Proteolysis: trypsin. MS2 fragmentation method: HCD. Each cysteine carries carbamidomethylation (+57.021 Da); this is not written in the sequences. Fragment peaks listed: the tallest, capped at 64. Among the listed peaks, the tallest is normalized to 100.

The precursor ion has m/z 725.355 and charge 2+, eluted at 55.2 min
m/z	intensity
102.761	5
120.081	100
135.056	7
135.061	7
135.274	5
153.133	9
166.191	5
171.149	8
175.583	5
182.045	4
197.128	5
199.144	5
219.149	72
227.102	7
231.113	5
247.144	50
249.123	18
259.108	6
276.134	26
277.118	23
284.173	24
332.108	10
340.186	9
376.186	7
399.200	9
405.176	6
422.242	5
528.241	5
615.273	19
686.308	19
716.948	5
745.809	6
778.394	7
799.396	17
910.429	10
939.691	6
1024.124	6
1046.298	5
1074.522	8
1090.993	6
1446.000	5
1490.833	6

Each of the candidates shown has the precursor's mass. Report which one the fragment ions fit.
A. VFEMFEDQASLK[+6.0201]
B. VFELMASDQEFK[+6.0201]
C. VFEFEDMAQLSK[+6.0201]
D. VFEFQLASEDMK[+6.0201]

VFEFQLASEDMK[+6.0201], listed as D.

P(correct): 99%
Peak assignments: 120.081 = Imm-F, 153.133 = y1+, 219.149 = a2+, 247.144 = b2+, 249.123 = internal FE-CO, 259.108 = internal FE-H2O, 276.134 = internal FQ, 277.118 = internal FE, 284.173 = y2+, 332.108 = internal SED, 376.186 = b3+, 399.200 = y3+, 405.176 = internal EFQ, 528.241 = y4+, 615.273 = y5+, 686.308 = y6+, 799.396 = y7+, 910.429 = y8-NH3+, 1074.522 = y9+